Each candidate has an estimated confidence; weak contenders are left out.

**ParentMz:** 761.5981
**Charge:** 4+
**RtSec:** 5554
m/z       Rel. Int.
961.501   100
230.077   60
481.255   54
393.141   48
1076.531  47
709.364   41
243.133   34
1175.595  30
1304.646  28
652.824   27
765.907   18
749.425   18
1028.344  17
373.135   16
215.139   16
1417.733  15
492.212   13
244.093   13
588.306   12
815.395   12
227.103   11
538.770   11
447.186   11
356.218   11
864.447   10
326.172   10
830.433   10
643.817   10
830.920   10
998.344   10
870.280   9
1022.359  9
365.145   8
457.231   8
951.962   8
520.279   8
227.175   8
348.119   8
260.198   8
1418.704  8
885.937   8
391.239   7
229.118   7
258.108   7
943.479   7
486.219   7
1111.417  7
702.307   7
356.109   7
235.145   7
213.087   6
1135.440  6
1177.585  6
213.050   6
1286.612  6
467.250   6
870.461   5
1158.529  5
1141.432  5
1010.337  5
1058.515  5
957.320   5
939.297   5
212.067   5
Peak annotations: 260.198 y2; 391.239 y3; 520.279 y4; 749.425 y6; 864.447 y7; 961.501 y8; 481.255 y8^2; 1076.531 y9; 538.770 y9^2; 1175.595 y10; 588.306 y10^2; 1304.646 y11; 652.824 y11^2; 1417.733 y12; 709.364 y12^2; 765.907 y13^2; 830.433 y14^2; 951.962 y16^2; 230.077 b2; 393.141 b3; 492.212 b4; 870.280 b7; 957.320 b8; 1028.344 b9; 1141.432 b10; 943.479 y8-18; 1058.515 y9-18; 1286.612 y11-18; 643.817 y11-18^2; 885.937 y15-17^2; 212.067 b2-18; 213.050 b2-17; 939.297 b8-18; 1010.337 b9-18; 365.145 a3; 213.087 DP internal; 215.139 EI-28 internal; 227.175 II internal; 229.118 LD internal; 243.133 EI internal; 244.093 DQ internal; 258.108 QE internal; 356.218 EII internal; 373.135 DQE internal; 457.231 IEVD internal; 486.219 LDQE internal
Assignment: DNYVPEVSALDQEIIEVDPDTKEMLK, carrying an iron(III) ion in place of three protons (+52.911 Da) at an undetermined site, probability 0.90
From protein: Small ribosomal subunit protein eS17 (Rps17, P63276)
Location: 82-107
Measured neutral mass: 3042.363 Da

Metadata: Species sampled: Mus musculus. NP40 lysis; anti-ARAF immunoprecipitation with protein-A magnetic beads; on-bead trypsin/LysC digestion; C18 StageTip desalting; nanoLC on a 50 cm C18 column; Q Exactive HF-X, data-dependent top-20 HCD, label-free. Conditions of this sample: strain: NRAS-mutated mouse melanoma cells; material: cultured melanoma cells; medium: HAM F-12 with 10% fetal bovine serum; extract: anti-ARAF immunoprecipitation, on-bead tryptic digest. Proteins were proteolysed with trypsin. For these measurements the instrument was Q Exactive HF-X and fragmentation was done by HCD.